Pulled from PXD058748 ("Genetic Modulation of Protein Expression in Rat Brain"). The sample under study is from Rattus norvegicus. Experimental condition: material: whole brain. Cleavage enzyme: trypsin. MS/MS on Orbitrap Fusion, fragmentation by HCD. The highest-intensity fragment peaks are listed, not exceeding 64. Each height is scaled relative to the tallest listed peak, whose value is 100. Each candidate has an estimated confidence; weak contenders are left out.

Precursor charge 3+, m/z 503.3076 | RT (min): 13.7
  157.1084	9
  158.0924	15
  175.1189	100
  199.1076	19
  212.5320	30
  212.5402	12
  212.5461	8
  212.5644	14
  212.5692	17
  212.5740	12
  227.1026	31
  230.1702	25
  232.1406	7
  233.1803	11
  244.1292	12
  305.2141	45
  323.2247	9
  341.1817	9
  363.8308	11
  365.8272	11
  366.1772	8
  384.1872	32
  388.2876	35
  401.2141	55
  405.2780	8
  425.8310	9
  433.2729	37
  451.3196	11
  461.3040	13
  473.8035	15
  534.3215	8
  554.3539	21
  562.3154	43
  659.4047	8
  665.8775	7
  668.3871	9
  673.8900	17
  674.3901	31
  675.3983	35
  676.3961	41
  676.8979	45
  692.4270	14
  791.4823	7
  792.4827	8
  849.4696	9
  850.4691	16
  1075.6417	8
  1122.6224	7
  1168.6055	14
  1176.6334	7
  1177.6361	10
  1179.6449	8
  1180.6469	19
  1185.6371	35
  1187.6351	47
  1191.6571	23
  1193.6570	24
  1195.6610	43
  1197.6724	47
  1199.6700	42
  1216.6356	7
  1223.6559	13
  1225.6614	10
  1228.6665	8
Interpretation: [+304.2071]-QELK[+304.2071]PER (confidence 95%)
Chemical formula: C54[13C]14H116N14[15N]4O19; Calculated monoisotopic mass: 1506.9015 Da; Precursor mass error: -0.4 ppm; Share of listed intensity explained: 33%; Cleavages seen: 5 of 6; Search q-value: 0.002; Precursor neutral mass: 1506.901 Da
What each peak is: 175.12 y(1) | 401.21 y(3) | 305.21 whole tag | 562.32 b(2) | 433.27 b(1) | 675.40 b(3) | 384.19 y(3)-17 | 554.35 b(4)(2+) | 473.80 y(5)(2+) | 158.09 y(1)-17 | 157.11 y(1)-18 | 534.32 a(2) | 1075.64 y(6) | 659.40 int. K[+304.2071]PE | 405.28 a(1)